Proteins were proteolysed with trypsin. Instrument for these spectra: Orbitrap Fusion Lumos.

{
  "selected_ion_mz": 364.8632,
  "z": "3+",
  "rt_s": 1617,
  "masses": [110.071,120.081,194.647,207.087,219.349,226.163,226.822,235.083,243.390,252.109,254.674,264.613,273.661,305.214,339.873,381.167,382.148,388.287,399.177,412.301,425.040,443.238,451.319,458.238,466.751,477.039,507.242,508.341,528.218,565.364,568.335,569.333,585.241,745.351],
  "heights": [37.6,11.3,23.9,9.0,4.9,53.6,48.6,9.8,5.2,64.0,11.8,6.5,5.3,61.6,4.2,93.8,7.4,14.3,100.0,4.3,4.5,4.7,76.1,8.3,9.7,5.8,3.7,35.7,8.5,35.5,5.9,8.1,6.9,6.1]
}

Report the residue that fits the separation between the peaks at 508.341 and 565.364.
The observed gap, 57.023, agrees with the residue mass of glycine (G), 57.021.

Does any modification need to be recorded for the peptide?
Yes, it carries a TMTpro tag on K7.

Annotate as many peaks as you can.
451.32 [y1 +K[TMTpro]], 226.16 [y1 2+], 508.34 [y2 +G], 254.67 [y2 2+], 565.36 [y3 +G], 252.11 [b2 +HN], 399.18 [b3 +F], 528.22 [b4 +E], 264.61 [b4 2+], 585.24 [b5 +G], 235.08 [b2-NH3], 381.17 [b3-H2O], 382.15 [b3-NH3], 110.07 [H immonium], 120.08 [F immonium], 305.21 [cleaved tag]

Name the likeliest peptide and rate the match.
1. HNFEGGK[TMTpro] (prob. 0.95)

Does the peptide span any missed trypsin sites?
The peptide contains none.

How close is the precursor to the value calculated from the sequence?
From the calculated m/z, 364.8634, an error of -0.6 ppm follows.

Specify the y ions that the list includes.
y1, y2 and y3.